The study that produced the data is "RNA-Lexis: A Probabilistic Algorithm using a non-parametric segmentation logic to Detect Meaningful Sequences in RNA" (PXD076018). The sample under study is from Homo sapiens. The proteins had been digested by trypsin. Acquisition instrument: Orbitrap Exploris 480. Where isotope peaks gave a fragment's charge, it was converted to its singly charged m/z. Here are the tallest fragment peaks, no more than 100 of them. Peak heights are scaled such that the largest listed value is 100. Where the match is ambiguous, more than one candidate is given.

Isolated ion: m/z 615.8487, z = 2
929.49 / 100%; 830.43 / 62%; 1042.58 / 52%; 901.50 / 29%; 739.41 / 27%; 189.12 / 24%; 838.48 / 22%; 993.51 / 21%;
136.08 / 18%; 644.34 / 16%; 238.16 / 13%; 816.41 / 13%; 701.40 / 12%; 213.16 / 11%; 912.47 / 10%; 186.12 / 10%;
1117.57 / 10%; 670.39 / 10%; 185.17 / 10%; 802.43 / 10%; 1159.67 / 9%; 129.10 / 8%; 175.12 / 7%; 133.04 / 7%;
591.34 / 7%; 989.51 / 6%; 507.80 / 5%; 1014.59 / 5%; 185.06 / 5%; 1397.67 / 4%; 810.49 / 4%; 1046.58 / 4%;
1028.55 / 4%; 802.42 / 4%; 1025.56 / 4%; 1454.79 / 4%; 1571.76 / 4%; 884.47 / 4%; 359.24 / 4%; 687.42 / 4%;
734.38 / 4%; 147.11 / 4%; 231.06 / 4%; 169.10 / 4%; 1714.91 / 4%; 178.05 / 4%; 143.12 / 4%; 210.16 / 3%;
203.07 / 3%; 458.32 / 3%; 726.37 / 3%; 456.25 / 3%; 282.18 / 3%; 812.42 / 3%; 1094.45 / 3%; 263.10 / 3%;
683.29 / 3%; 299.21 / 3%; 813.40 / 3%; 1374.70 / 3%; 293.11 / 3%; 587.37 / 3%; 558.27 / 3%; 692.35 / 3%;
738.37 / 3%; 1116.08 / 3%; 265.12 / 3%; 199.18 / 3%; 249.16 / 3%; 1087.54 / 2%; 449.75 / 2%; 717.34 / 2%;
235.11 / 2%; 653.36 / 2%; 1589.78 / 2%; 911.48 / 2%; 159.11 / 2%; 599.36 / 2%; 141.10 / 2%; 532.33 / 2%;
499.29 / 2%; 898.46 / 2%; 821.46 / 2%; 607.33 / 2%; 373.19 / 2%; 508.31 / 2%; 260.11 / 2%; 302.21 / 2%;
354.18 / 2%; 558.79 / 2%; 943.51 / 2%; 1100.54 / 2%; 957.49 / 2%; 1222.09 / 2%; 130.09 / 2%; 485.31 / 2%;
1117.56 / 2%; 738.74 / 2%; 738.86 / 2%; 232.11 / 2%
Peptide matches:
#1 IK[+57.0215]SVGGAC[+57.0215]VLVA, tentative
#2 [+57.0215]-IKSVGGAC[+57.0215]VLVA, speculative
Same sequence; the site is what is uncertain.
Observed mass: 1229.683 Da
Peak annotations (top candidate):
133.04	imm(C(cam))
189.12	y2
282.18	b2-NH3
299.21	b2
302.21	y3
373.19	int. C[+57.0215]VL
456.25	b9-H2O++
485.31	b4
599.36	b6
653.36	b7-NH3
670.39	b7
802.43	a8
812.42	b8-H2O
813.40	b8-NH3
830.43	b8
901.50	a9
911.48	b9-H2O
912.47	b9-NH3
929.49	b9
1014.59	a10
1042.58	b10